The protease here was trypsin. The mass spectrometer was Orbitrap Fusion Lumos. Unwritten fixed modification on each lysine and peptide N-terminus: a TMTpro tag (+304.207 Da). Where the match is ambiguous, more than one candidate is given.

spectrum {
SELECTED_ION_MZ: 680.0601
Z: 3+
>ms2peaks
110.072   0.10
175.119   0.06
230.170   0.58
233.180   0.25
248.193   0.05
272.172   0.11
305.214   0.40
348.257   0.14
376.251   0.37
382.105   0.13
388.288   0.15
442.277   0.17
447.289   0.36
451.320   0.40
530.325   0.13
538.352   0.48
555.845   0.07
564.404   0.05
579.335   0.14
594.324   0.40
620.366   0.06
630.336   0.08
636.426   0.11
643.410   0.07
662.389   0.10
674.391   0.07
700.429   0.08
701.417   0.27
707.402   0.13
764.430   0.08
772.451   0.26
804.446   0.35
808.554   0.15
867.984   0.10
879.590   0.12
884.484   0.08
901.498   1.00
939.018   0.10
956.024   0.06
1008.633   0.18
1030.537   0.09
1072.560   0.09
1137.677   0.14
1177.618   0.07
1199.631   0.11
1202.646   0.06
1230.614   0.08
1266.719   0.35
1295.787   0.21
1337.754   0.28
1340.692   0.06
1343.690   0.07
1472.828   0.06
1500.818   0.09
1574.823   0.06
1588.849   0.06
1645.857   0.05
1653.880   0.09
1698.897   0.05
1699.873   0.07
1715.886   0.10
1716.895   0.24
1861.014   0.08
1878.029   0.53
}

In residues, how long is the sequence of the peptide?
Peptide length = 10 residues.

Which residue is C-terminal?
K, that is, lysine.

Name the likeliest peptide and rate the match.
AKAEEEAYSK
Reliability: 99%

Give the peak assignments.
[(305.214, "intact tag"), (348.257, "a1"), (376.251, "b1"), (451.320, "y1"), (538.352, "y2"), (701.417, "y3"), (772.451, "y4"), (808.554, "b2"), (879.590, "b3"), (901.498, "y5"), (1008.633, "b4"), (1030.537, "y6"), (1137.677, "b5"), (1230.614, "y8"), (1266.719, "b6"), (1337.754, "b7"), (1472.828, "a8"), (1500.818, "b8")]